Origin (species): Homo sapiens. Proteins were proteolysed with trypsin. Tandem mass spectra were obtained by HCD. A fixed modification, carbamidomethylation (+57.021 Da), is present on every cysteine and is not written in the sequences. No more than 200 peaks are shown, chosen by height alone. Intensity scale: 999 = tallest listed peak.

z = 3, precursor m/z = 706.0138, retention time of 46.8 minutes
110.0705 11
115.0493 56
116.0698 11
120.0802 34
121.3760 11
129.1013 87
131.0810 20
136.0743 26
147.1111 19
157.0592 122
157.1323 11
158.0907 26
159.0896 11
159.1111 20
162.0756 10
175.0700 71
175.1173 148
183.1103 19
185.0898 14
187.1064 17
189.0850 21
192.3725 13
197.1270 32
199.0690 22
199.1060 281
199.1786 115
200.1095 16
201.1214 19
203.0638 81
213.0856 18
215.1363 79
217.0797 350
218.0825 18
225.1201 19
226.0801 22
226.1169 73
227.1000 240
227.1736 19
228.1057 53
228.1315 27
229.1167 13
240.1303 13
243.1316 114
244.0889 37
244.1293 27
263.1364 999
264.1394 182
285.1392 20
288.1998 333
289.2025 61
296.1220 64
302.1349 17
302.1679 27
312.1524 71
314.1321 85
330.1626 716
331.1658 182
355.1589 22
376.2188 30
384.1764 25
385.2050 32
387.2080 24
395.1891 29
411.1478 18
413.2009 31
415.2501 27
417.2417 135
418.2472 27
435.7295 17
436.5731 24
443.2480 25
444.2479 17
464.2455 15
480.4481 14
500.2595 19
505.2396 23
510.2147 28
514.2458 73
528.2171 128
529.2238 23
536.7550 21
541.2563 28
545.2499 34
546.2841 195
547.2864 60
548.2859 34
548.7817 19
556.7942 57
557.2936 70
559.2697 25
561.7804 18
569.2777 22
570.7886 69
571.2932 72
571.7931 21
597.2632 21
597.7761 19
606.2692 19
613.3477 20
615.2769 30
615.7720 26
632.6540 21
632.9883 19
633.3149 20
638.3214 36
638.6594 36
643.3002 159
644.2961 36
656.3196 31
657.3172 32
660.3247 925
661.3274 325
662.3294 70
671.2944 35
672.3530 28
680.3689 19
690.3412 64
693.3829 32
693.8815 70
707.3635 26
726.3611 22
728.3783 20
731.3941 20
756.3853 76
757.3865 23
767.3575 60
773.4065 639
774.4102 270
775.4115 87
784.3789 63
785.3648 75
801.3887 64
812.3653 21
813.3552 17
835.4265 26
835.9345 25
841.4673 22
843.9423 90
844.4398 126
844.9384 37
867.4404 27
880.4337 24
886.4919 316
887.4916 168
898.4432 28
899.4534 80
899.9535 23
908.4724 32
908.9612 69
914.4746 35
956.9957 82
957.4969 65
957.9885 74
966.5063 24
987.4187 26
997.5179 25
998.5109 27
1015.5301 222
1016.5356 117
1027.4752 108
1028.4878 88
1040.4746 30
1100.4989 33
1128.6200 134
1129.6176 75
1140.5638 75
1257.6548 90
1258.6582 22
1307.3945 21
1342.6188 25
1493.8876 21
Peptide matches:
#1 SDPESVDKELELLNEELR as its M+1 isotope (confidence 90%)
Calculated monoisotopic mass: 2114.0379 Da
Measured neutral mass: 2115.020 Da (M+1 peak)
Residues the ladder does not order: S1-D2, S5-D7
Annotation:
- 158.0907: y1-NH3+
- 159.1111: int. SV-CO
- 175.0700: a2+
- 175.1173: y1+
- 185.0898: int. DP-CO
- 187.1064: int. SV
- 189.0850: int. ES-CO
- 199.0690: int. ES-H2O
- 199.1060: int. PE-CO
- 199.1786: int. LL-CO
- 200.1095: int. PE-CO isotope
- 203.0638: b2+
- 213.0856: int. DP
- 215.1363: int. EL-CO
- 217.0797: int. ES
- 218.0825: int. ES isotope
- 225.1201: int. EL-H2O
- 226.0801: int. NE-H2O
- 227.1000: int. PE
- 227.1736: int. LL
- 228.1057: int. PE isotope
- 228.1315: int. LN
- 243.1316: int. EL
- 244.0889: int. NE
- 244.1293: int. DK
- 288.1998: y2+
- 289.2025: y2+ isotope
- 296.1220: int. PES-H2O
- 314.1321: int. PES
- 387.2080: y6++
- 411.1478: b4-H2O+
- 413.2009: int. PESV
- 417.2417: y3+
- 418.2472: y3+ isotope
- 546.2841: y4+
- 547.2864: y4+ isotope
- 548.2859: y4+ 2nd isotope
- 606.2692: b11-H2O++
- 615.2769: b11++
- 643.3002: y5-NH3+
- 656.3196: int. PESVDK
- 657.3172: int. PESVDK isotope
- 660.3247: y5+
- 661.3274: y5+ isotope
- 662.3294: y5+ 2nd isotope
- 693.3829: y11++
- 693.8815: y11++ isotope
- 756.3853: y6-NH3+
- 757.3865: y6-NH3+ isotope
- 773.4065: y6+
- 774.4102: y6+ isotope
- 775.4115: y6+ 2nd isotope
- 835.4265: y14-NH3++
- 835.9345: y14-NH3++ isotope
- 843.9423: y14++
- 844.4398: y14++ isotope
- 844.9384: y14++ 2nd isotope
- 886.4919: y7+
- 887.4916: y7+ isotope
- 899.4534: y15-H2O++
- 899.9535: y15-H2O++ isotope
- 908.4724: y15++
- 956.9957: y16++
- 957.4969: y16++ isotope
- 987.4187: b9+
- 997.5179: y8-H2O+
- 998.5109: y8-NH3+
- 1015.5301: y8+
- 1016.5356: y8+ isotope
- 1100.4989: b10+
- 1128.6200: y9+
- 1129.6176: y9+ isotope
- 1257.6548: y10+
- 1258.6582: y10+ isotope
- 1342.6188: b12+